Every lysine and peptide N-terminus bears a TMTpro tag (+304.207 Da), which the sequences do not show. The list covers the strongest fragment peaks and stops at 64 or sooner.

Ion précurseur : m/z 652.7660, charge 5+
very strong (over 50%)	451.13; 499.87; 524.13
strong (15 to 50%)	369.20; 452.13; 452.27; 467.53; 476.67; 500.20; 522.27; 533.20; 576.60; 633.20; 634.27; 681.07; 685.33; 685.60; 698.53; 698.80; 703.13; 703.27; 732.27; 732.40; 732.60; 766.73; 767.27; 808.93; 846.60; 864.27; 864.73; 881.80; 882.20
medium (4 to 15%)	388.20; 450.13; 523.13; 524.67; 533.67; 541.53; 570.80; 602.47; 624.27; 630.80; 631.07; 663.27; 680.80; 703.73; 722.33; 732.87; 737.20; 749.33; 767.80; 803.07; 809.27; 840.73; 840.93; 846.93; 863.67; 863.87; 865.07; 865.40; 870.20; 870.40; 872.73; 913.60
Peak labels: 451.13 is y1; 452.13 is y1 M+1; 522.27 is y2; 523.13 is y2 M+1; 533.67 is b7++; 624.27 is b3; 722.33 is y4; 766.73 is y12++; 882.20 is y14++
Rank 1: N[Deamidated]GFIQSLKDDPSQSANLLAEAK, moderate

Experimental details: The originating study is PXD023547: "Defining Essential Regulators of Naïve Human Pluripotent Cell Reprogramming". This one is from Homo sapiens. Proteolytic enzyme: trypsin. Instrument: Orbitrap Fusion Lumos; fragmentation: CID. Fragment m/z values are accurate only to about 0.5.